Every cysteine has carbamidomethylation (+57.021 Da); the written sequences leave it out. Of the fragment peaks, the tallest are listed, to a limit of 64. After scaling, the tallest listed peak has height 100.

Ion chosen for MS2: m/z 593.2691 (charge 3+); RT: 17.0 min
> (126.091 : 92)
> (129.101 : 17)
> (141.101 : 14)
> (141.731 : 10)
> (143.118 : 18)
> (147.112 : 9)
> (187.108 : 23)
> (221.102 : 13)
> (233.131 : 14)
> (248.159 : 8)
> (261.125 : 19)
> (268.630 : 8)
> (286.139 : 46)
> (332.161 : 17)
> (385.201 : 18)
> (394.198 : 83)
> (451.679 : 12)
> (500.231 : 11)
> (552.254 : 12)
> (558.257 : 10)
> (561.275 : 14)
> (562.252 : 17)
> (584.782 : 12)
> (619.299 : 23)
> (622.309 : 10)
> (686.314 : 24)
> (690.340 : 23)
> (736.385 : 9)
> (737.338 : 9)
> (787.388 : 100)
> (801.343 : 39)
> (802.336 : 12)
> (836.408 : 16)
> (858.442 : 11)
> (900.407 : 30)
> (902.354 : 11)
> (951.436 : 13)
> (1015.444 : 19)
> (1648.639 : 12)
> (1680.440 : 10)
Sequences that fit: {"M(+15.99)LAGDEEGTAPAGTNAEK": "90%"}
Modifications: oxidation on M1
Precursor mass error: +1.0 ppm
Intensity explained: 38%
Bonds covered: 6 of 17
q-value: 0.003
Protein match: RNA helicase (sacy-1, Q9N5K1)
Residues whose order the peaks leave open: M1-L2, G4-A10, G13-E17
Peak assignments:
> (126.091 : 92) [n/a]
> (129.101 : 17) [y1-H2O]
> (141.101 : 14) [n/a]
> (141.731 : 10) [n/a]
> (143.118 : 18) [n/a]
> (147.112 : 9) [y1]
> (187.108 : 23) [n/a]
> (221.102 : 13) [n/a]
> (233.131 : 14) [a2]
> (248.159 : 8) [n/a]
> (261.125 : 19) [b2]
> (268.630 : 8) [n/a]
> (286.139 : 46) [n/a]
> (332.161 : 17) [b3]
> (385.201 : 18) [n/a]
> (394.198 : 83) [y8^2+]
> (451.679 : 12) [n/a]
> (500.231 : 11) [y11-NH3^2+]
> (552.254 : 12) [n/a]
> (558.257 : 10) [n/a]
> (561.275 : 14) [n/a]
> (562.252 : 17) [n/a]
> (584.782 : 12) [n/a]
> (619.299 : 23) [y6]
> (622.309 : 10) [n/a]
> (686.314 : 24) [n/a]
> (690.340 : 23) [y7]
> (736.385 : 9) [n/a]
> (737.338 : 9) [n/a]
> (787.388 : 100) [y8]
> (801.343 : 39) [n/a]
> (802.336 : 12) [n/a]
> (836.408 : 16) [n/a]
> (858.442 : 11) [n/a]
> (900.407 : 30) [n/a]
> (902.354 : 11) [b9-H2O]
> (951.436 : 13) [n/a]
> (1015.444 : 19) [n/a]
> (1648.639 : 12) [n/a]
> (1680.440 : 10) [n/a]

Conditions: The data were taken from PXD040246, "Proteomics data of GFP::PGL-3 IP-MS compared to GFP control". Sampled organism(s): Caenorhabditis elegans. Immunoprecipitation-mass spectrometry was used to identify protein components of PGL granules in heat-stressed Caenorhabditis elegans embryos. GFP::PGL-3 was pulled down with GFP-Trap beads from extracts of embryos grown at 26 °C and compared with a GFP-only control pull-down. The sample: material: embryos; treatment: heat stress (26 °C); extract: GFP-Trap immunoprecipitation. For digestion, trypsin was used. Instrument = Orbitrap Exploris 480; fragmentation = HCD.